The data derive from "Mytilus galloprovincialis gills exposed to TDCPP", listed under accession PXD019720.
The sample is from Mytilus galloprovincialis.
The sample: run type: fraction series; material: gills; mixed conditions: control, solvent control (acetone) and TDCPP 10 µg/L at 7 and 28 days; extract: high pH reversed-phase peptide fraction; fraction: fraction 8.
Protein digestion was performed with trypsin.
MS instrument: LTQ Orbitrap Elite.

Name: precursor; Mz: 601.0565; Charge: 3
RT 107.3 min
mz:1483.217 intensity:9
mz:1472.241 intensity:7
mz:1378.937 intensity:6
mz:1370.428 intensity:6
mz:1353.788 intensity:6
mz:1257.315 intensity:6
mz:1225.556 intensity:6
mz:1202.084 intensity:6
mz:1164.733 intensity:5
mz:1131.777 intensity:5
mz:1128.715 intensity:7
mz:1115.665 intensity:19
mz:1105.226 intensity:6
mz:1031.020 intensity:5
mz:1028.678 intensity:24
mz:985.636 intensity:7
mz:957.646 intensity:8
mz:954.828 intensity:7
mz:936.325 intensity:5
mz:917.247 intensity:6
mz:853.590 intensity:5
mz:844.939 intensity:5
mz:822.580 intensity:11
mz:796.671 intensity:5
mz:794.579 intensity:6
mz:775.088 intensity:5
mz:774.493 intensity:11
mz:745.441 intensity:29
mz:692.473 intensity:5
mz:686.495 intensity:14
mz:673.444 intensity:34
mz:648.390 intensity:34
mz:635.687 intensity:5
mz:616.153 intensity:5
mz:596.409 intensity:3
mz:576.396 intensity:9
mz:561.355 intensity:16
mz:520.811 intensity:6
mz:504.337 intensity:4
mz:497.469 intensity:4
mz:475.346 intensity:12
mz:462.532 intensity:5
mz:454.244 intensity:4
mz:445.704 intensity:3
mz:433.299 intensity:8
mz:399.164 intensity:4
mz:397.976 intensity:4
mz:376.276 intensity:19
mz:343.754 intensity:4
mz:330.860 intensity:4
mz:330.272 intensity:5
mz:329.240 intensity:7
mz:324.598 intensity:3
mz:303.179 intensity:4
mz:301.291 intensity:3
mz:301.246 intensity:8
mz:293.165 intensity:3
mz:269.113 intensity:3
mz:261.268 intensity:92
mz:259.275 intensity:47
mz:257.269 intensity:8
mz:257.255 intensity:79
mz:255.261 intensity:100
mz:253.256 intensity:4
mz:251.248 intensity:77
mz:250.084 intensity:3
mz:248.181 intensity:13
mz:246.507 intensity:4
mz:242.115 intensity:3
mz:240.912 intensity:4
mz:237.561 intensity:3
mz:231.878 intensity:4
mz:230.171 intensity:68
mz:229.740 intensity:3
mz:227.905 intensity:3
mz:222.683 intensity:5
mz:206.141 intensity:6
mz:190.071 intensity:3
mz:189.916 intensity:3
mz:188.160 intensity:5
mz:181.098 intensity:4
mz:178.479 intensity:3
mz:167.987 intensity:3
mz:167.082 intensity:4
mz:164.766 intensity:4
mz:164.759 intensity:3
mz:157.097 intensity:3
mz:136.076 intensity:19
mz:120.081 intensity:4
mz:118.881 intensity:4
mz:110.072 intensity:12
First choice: [TMT6plex]-VK[TMT6plex]PPFTPTVK[TMT6plex]
Confidence: probable, 90%
Modifications: a TMT 6/10/11-plex tag on the N-terminus, a TMT 6/10/11-plex tag on K2 and a TMT 6/10/11-plex tag on K10 | Elemental formula: C78[13C]12H148N15[15N]3O19 | Explained intensity: 20% | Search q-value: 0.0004 | Protein's organism: Mytilus galloprovincialis | Stretches of unproven order: P3-F5
Fragment matches: 376.276 [y1], 475.346 [y2], 576.396 [y3], 673.444 [y4], 774.493 [y5], 1115.665 [y8], 329.240 [b1], 686.495 [b2], 343.754 [b2++], 1128.715 [b6], 301.246 [a1], 120.081 [imm(F)], 230.171 [cleaved tag]